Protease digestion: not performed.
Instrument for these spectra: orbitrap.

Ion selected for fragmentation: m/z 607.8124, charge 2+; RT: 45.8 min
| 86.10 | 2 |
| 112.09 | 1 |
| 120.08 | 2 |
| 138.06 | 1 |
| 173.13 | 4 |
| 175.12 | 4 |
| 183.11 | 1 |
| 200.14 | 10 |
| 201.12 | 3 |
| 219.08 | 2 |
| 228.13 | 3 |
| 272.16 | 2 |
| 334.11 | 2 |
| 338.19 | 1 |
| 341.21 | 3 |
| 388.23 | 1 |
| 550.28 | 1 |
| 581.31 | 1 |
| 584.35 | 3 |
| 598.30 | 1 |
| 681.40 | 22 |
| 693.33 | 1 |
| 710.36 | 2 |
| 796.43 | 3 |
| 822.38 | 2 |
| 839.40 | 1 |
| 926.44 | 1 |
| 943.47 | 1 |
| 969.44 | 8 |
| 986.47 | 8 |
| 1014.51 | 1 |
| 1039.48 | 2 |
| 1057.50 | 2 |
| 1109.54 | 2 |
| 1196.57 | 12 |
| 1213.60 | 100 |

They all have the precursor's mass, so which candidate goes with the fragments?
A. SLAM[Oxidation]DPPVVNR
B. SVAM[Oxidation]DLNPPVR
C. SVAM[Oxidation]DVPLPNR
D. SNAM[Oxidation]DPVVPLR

The answer is A, SLAM[Oxidation]DPPVVNR. Matched b and y ions per candidate: 10 for A, 1 for B, 1 for C and 1 for D.

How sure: very high
Peaks accounted for: 86.10 [imm(L/I)] | 112.09 [imm(R-NH3)] | 173.13 [a2] | 175.12 [y1] | 183.11 [b2-H2O] | 201.12 [b2] | 272.16 [b3] | 334.11 [int AM[Oxidation]D] | 341.21 [y6^2+] | 388.23 [y3] | 584.35 [y5] | 681.40 [y6] | 796.43 [y7] | 926.44 [y8-NH3] | 943.47 [y8] | 1014.51 [y9]